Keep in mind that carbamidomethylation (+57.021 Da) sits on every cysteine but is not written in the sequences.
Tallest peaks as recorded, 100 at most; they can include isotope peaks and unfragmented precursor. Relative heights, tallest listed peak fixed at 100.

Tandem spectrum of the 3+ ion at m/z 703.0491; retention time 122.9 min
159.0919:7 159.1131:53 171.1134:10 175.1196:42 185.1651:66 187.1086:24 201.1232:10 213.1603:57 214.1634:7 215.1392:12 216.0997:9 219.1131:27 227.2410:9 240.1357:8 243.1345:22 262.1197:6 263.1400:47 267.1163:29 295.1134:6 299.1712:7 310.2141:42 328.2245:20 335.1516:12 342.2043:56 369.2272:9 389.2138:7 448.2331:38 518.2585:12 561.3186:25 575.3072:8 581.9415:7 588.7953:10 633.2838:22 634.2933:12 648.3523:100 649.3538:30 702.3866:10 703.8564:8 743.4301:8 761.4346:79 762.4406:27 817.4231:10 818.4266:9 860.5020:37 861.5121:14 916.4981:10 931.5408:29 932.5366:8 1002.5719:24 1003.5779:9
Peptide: VLEIGTGSGYQAAVLSLLCR 99%
PTMs: only the fixed ones
Elemental formula: C92H155N25O29S
Error: +5.3 ppm
Protein: Protein-L-isoaspartate O-methyltransferase (pcm, A1B5M0)
Location: 84-103
Neutral mass: 2106.125 Da
Identified fragments:
ion	m/z
int. IG	171.1134
y1	175.1196
a2	185.1651
int. LS	201.1232
b2	213.1603
b2 isotope	214.1634
int. LE-CO	215.1392
int. GTG	216.0997
int. LE	243.1345
y2	335.1516
b3	342.2043
y3	448.2331
y4	561.3186
y5	648.3523
y5 isotope	649.3538
y6-H2O	743.4301
y6	761.4346
y6 isotope	762.4406
y7	860.5020
y7 isotope	861.5121
y8	931.5408
y8 isotope	932.5366
y9	1002.5719
y9 isotope	1003.5779

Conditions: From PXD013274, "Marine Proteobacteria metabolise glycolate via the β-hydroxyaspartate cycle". Taxon: Paracoccus denitrificans PD1222. Peptides were generated by digestion with trypsin. Recorded on Q Exactive.